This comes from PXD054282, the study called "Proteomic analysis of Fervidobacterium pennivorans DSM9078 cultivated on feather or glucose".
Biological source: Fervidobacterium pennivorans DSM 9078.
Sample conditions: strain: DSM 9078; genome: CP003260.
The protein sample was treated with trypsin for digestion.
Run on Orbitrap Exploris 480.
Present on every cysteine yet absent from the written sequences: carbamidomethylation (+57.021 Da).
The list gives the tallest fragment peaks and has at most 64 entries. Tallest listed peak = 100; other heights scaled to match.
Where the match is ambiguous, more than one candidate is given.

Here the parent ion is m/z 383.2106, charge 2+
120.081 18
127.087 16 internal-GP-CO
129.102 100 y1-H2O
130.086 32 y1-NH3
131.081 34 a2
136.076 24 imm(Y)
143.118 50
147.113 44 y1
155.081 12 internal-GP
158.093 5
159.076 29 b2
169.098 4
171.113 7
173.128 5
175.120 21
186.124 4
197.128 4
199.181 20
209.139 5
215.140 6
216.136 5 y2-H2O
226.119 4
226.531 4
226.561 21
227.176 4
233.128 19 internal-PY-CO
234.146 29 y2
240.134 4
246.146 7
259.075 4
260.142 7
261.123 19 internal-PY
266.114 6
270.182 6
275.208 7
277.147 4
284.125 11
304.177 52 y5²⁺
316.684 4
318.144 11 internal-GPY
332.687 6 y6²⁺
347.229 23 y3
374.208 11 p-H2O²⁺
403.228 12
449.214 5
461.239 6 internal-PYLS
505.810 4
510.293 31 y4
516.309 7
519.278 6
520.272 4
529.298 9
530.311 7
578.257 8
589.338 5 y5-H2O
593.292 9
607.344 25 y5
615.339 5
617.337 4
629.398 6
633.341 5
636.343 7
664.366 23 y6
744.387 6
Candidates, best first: {"TGPYLSK": 0.99}
Chemical formula: C35H56N8O11
From protein: Uncharacterized protein (Ferpe_1500, H9UDH6)
Location: 111-117
Residues whose order the peaks leave open: none